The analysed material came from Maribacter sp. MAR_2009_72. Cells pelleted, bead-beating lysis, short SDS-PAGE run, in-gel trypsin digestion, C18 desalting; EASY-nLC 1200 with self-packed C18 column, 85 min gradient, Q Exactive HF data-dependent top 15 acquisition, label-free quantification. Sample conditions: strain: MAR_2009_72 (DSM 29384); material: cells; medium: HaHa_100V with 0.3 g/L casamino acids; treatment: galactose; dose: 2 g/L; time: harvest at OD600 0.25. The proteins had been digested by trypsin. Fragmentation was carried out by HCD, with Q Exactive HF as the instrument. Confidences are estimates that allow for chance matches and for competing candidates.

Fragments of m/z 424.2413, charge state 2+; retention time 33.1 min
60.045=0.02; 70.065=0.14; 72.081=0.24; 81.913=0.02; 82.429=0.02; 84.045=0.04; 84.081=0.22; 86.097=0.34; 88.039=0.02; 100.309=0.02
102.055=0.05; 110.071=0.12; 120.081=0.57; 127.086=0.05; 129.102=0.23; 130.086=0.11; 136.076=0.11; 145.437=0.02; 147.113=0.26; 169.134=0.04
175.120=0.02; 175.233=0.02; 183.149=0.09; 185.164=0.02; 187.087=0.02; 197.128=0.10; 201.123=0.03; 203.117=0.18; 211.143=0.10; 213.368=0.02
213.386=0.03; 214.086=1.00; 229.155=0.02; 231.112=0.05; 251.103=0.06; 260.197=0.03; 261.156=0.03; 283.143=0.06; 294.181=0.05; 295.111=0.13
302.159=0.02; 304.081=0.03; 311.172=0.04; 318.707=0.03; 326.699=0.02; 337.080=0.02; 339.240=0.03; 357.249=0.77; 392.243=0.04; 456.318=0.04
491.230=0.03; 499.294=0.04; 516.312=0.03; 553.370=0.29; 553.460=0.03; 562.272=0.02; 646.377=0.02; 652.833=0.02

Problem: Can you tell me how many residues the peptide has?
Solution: It contains 7 residues.

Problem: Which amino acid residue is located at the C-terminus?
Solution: Lysine, i.e. K.

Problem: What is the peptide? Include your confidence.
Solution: FM[Oxidation]PVPIK
Estimated confidence: very high, 99%

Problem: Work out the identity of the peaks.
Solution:
* 70.07 = immonium P
* 72.08 = immonium V
* 84.08 = immonium K-NH3
* 86.10 = immonium L/I
* 120.08 = immonium F
* 129.10 = y1-H2O
* 130.09 = y1-NH3
* 147.11 = y1
* 169.13 = int PV-CO
* 183.15 = int PI-CO
* 197.13 = int PV
* 211.14 = int PI
* 231.11 = b2-CH4SO
* 260.20 = y2
* 294.18 = int PVP
* 295.11 = b2
* 339.24 = y3-H2O
* 357.25 = y3
* 392.24 = parent-CH4SO²⁺
* 456.32 = y4
* 491.23 = b4
* 553.37 = y5

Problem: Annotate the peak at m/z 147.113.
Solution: The annotation at m/z 147.113 is y1, which stands for the last residue (K), charge 1+.

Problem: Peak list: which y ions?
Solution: y1, y2, y3, y4 and y5.

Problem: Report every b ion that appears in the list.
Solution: b2 and b4.

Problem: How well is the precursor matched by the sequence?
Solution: Against the calculated m/z of 424.2410, the error is +0.8 ppm.